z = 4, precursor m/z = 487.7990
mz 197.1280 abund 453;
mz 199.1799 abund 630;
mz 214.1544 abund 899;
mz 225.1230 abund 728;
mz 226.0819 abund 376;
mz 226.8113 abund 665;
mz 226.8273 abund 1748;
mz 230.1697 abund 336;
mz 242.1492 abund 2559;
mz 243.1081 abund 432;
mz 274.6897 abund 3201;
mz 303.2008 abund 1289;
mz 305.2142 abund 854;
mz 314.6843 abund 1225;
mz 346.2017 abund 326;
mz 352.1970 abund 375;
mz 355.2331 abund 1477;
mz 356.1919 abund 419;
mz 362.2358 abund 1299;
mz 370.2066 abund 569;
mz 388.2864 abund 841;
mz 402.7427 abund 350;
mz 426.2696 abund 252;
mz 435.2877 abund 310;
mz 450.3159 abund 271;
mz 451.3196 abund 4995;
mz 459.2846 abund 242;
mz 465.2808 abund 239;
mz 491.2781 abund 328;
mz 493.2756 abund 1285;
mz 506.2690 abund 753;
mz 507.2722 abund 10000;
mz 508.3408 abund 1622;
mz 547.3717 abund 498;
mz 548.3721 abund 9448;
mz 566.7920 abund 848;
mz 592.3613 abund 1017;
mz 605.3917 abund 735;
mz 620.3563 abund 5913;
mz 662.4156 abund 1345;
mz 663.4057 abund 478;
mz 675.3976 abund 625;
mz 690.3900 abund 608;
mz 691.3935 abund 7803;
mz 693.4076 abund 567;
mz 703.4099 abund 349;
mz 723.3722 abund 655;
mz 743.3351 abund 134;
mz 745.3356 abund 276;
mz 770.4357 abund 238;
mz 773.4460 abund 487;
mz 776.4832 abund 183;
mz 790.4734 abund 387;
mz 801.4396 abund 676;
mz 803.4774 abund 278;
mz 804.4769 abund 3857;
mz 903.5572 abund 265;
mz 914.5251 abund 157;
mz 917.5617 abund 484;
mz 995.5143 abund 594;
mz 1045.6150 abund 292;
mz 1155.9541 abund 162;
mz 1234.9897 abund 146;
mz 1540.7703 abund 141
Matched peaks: 451.32 y1 | 548.37 y2 | 274.69 y2++ | 662.42 y3 | 790.47 y4 | 903.56 y5 | 507.27 b2 | 620.36 b3 | 691.39 b4 | 804.48 b5 | 917.56 b6 | 1045.62 b7 | 773.45 y4-NH3 | 592.36 a3 | 776.48 a5 | 214.15 int. IQ-CO | 242.15 int. IQ | 243.11 int. QN | 355.23 int. LIQ | 356.19 int. IQN | 370.21 int. QIQ | 426.27 int. ALIQ | 305.21 intact tag
Suggested sequence: (+304.21)-SDIALIQIQNPK(+304.21)
Est. probability: 99%
Could also be: none close
Modifications: a TMTpro tag on the N-terminus and a TMTpro tag on K12
Chemical formula: C75[13C]14H152N18[15N]4O25
Precursor error: +1.0 ppm
Explained intensity: 71%
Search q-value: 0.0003
Order taken from the database: S1-D2

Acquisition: Cleaved with trypsin. Run on Orbitrap Fusion Lumos.